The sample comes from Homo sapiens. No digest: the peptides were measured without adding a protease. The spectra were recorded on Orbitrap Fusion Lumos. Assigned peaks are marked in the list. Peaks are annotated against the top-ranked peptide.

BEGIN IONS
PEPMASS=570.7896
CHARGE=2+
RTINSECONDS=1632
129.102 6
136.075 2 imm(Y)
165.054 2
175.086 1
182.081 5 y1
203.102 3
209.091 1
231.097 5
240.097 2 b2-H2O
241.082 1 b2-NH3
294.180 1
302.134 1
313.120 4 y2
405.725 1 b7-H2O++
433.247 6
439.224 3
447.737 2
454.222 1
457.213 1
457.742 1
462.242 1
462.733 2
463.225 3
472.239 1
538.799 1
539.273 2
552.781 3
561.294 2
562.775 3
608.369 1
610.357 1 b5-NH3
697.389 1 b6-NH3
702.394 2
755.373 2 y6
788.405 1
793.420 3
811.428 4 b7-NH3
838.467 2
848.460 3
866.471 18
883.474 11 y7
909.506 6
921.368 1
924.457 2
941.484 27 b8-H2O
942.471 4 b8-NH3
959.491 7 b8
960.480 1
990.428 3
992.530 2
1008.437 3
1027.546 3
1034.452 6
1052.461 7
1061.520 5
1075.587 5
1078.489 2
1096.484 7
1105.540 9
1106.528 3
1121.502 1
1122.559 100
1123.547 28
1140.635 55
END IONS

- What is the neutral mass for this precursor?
  By the relation M = (m/z − 1.00728) × 2, M is 1139.565 Da.

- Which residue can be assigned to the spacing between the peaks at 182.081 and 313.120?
  Taking the difference yields 131.039, in agreement with methionine (M), residue mass 131.040.

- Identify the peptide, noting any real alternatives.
  QEKKLSNMY, probability 99%

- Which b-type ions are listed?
  b8.

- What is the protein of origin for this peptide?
  Coiled-coil domain-containing protein 77 (CCDC77, Q9BR77), residues 355 to 363.